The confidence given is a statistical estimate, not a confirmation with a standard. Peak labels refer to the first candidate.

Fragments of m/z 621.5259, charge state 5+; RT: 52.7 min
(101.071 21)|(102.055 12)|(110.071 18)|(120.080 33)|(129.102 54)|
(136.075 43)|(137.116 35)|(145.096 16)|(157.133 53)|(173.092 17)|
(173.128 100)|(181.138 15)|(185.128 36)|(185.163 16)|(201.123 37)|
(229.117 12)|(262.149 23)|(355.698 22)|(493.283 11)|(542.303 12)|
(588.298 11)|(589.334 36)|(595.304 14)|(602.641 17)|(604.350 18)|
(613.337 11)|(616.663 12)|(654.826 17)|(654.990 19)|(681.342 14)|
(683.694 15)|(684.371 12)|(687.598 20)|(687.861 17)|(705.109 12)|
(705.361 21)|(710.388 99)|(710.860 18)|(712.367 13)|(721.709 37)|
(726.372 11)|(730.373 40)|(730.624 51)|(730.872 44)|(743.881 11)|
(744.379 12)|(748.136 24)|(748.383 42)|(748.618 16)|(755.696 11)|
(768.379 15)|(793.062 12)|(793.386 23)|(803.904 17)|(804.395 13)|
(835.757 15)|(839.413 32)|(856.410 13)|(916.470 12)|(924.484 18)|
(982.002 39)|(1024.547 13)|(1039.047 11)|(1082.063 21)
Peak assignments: 262.149 (y2); 710.860 (y12 2+); 768.379 (y13 2+); 803.904 (y14 2+); 839.413 (y15 2+); 602.641 (y16 3+); 793.062 (y21 3+); 835.757 (y22 3+); 185.128 (b2); 157.133 (a2); 101.071 (Imm-Q); 102.055 (Imm-E)
Match: LATALQKLEEAEKAADESERGMKVIESR picked at isotope +1 - 90%
PTMs: none | Monoisotopic mass: 3101.6027 Da | Explained intensity: 18% | Backbone bonds with an ion: 9 of 27 | From protein: Tropomyosin alpha-1 chain (TPM1, P09493) | Residues: 106-133 | Taxon: Homo sapiens | Measured neutral mass: 3102.593 Da (M+1 peak)

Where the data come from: The biological material was derived from Homo sapiens. Experimental condition: material: cell lysate; method: SILAC, Q Exactive; silac pair: MCF-10A vs MCF-7. Proteolysis: trypsin. Note that fragmentation was by HCD.